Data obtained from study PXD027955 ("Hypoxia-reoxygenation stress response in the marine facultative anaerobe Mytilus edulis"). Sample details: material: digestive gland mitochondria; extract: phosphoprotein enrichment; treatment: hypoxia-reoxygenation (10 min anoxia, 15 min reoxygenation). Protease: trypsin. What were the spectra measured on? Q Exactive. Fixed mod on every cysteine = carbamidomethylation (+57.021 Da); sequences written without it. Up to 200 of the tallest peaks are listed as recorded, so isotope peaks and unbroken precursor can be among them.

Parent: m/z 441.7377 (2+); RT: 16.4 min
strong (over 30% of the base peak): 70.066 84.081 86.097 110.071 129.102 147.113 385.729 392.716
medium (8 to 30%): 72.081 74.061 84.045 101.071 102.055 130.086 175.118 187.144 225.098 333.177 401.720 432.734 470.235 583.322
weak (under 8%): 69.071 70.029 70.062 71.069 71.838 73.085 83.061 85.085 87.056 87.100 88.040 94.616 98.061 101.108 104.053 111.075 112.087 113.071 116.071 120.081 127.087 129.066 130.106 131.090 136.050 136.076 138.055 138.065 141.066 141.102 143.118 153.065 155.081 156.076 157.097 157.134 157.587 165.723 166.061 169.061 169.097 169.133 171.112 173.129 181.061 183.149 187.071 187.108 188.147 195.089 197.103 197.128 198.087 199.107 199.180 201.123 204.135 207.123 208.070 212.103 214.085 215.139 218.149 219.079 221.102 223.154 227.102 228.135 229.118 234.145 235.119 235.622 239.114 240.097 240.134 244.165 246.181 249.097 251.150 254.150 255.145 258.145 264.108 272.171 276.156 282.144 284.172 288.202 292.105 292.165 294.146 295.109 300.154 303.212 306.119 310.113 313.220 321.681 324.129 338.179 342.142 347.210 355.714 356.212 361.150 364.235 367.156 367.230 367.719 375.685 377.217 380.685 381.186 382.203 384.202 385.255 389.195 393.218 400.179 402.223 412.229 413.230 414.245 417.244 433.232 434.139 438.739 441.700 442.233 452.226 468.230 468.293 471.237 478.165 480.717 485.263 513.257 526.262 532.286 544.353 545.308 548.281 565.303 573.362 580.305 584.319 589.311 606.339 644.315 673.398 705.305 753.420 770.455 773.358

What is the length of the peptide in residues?
Residue count: 8.

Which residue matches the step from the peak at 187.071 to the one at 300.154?
Here the gap is 113.083, a match for leucine or isoleucine (L/I) with its residue mass of 113.084.

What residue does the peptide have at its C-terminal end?
Residue: lysine (K).

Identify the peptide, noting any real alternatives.
EGIIHGEK
How sure: 0.99

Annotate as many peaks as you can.
Imm-E-H2O: 84.045
Imm-K-NH3: 84.081
Imm-K-NH3 isotope: 85.085
Imm-L/I: 86.097
Imm-L/I isotope: 87.100
Imm-K: 101.108
a1: 102.055
Imm-H: 110.071
Imm-H isotope: 111.075
y1-H2O: 129.102
y1-NH3: 130.086
y1-H2O isotope: 130.106
y1-NH3 isotope: 131.090
y1: 147.113
b2-H2O: 169.061
b2: 187.071
y2-H2O: 258.145
y2: 276.156
b3-H2O: 282.144
y5^2: 292.165
b3: 300.154
internal HGE-H2O: 306.119
internal HGE: 324.129
y3: 333.177
internal IIH: 364.235
y7^2: 377.217
p-H2O^2: 432.734
p-H2O^2 isotope: 433.232
y4-H2O: 452.226
y4: 470.235
y4 isotope: 471.237
b5-H2O: 532.286
y5-H2O: 565.303
y5: 583.322
b6-H2O: 589.311
y7: 753.420

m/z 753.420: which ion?
m/z 753.420 is identified as y7, representing the last 7 residues (GIIHGEK), charge 1+.